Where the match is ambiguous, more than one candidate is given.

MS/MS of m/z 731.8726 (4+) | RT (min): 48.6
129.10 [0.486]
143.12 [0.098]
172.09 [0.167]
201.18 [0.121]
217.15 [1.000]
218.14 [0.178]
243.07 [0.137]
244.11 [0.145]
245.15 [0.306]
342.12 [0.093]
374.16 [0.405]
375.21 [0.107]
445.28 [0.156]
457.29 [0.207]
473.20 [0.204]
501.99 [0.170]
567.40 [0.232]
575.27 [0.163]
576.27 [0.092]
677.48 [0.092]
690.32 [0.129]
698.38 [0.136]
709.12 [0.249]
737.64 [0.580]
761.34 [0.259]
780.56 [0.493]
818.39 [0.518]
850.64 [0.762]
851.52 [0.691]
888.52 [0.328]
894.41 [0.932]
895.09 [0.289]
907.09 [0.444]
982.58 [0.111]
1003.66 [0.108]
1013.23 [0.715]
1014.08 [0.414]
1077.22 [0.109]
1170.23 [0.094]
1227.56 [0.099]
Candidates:
1. MIEVLGEKPDLPEGPSDDLKADASNRK (tentative)
2. MIEVLGEKPDLPEGPSDDIKADASNRK (tentative)
Precursor neutral mass: 2923.461 Da
Marked peaks, taking the likeliest candidate:
- y1-18, 129.10
- a2, 217.15
- b2, 245.15
- b3, 374.16
- b3+i, 375.21
- y8^2 or a4, 445.28
- b4, 473.20
- y9^2, 501.99
- y16^3, 567.40
- y5, 575.27
- y6, 690.32
- y13^2, 709.12
- y14^2, 737.64
- y7, 761.34
- y22^3, 780.56
- y23^3, 818.39
- y16^2, 850.64
- y25^3, 894.41
- y17^2, 907.09
- y19^2, 1013.23
- y20^2, 1077.22
- y22^2, 1170.23

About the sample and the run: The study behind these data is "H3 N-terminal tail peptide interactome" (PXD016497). Biological source: Xenopus laevis. The digesting enzyme was trypsin. Note that the data were acquired on Orbitrap Fusion with HCD fragmentation. Expect fragment mass errors of up to 0.5 m/z.